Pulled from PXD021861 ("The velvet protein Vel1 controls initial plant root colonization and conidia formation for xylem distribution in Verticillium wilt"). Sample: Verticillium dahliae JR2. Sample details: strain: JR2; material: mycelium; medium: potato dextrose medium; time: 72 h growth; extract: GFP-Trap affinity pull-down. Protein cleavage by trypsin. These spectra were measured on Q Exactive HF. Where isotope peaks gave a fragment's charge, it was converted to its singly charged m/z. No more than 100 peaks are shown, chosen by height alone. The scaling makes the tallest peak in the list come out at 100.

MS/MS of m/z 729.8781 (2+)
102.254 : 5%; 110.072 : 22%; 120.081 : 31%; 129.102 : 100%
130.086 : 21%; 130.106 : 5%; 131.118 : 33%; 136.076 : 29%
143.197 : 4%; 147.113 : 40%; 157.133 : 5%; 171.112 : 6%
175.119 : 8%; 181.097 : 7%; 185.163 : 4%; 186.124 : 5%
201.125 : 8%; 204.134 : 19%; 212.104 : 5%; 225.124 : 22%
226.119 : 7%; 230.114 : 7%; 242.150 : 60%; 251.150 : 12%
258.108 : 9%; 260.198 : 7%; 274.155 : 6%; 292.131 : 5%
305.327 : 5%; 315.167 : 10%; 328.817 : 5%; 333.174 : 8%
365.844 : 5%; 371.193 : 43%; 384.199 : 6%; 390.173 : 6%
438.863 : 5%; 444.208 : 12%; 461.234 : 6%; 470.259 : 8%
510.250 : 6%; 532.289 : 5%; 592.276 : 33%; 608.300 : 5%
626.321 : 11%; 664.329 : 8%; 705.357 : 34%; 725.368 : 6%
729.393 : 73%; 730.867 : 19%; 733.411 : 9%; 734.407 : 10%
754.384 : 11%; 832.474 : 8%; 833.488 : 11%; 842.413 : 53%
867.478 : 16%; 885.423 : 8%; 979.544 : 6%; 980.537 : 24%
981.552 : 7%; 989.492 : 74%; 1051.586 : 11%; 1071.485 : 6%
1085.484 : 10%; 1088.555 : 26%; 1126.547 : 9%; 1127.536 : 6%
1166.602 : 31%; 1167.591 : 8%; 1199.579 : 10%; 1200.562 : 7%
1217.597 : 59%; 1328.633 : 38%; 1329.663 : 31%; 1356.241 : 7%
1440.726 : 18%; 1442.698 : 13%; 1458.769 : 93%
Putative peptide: LQEVFHLMQEGK (90%)
Modifications: none | Elemental formula: C65H103N17O19S | Matched intensity: 57% | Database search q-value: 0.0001 | Protein match: alcohol dehydrogenase (BJF96_g4110, A0A2J8CIU0) | Location: 330-341 | Protein's organism: Verticillium dahliae | Observed mass: 1457.742 Da
Ions assigned:
ion	m/z
y1	147.113
y2	204.134
y3	333.174
y4	461.234
y5	592.276
y6	705.357
y7	842.413
y8	989.492
y9	1088.555
y10	1217.597
b2	242.150
b3	371.193
b4	470.259
b6	754.384
b7	867.478
y1-H2O	129.102
y1-NH3	130.086
y2-H2O	186.124
y3-H2O	315.167
y4-NH3	444.208
y10-H2O	1199.579
y10-NH3	1200.562
y11-NH3	1328.633
y11-H2O(2+)	664.329
b2-NH3	225.124
internal QE-CO	230.114
internal HL	251.150
internal QE	258.108
internal HLMQ	510.250
imm. H	110.072
imm. F	120.081
y1-H2O isotope	130.106